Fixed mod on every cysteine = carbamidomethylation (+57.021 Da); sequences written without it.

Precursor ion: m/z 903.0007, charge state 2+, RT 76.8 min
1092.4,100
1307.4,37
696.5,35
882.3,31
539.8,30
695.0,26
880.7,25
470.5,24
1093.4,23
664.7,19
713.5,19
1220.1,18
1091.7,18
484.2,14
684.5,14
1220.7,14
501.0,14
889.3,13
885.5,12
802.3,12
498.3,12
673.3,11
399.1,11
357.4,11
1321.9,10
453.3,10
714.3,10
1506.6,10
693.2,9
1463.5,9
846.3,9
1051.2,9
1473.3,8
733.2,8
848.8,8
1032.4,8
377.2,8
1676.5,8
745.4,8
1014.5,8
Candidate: IVEGVSQPIWLVSDTR(+6.02)
Posterior probability: 99%
Mods: a heavy SILAC label on R16
Elemental formula: C75[13C]6H131N21O25
Theoretical neutral mass: 1803.9826 Da
Precursor mass error: +2.3 ppm
Intensity explained: 55%
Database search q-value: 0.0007
From protein: Phosphomevalonate kinase (Pmvk, Q9D1G2)
Protein positions: 95-110
Species: Mus musculus
Stretches of unproven order: V2-G4, P8-I9, L11-V12, S13-R16
Ions assigned:
| m/z | ion |
|---|---|
| 484.2 | y4 |
| 696.5 | y6 |
| 882.3 | y7 |
| 1092.4 | y9 |
| 1220.7 | y10 |
| 1307.4 | y11 |
| 846.3 | y15++ |
| 399.1 | b4 |
| 498.3 | b5 |
| 713.5 | b7 |
| 1321.9 | b12 |
| 1091.7 | b10-H2O |
| 1506.6 | b14-NH3 |
| 470.5 | a5 |
| 714.3 | b7 13C |
| 1093.4 | y9 13C |

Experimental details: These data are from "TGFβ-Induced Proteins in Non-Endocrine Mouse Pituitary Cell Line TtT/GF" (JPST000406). The analysed material came from Mus musculus. The sample: strain: TtT/GF; material: cultured cells; silac mix: vehicle (light) and SB431542 TGFβ receptor I inhibitor (heavy); fraction: fraction 3. Proteins were subjected to digestion with trypsin. The mass spectrometer used for acquisition was LTQ Orbitrap. MS2 resolution: low (0.5 m/z tolerance).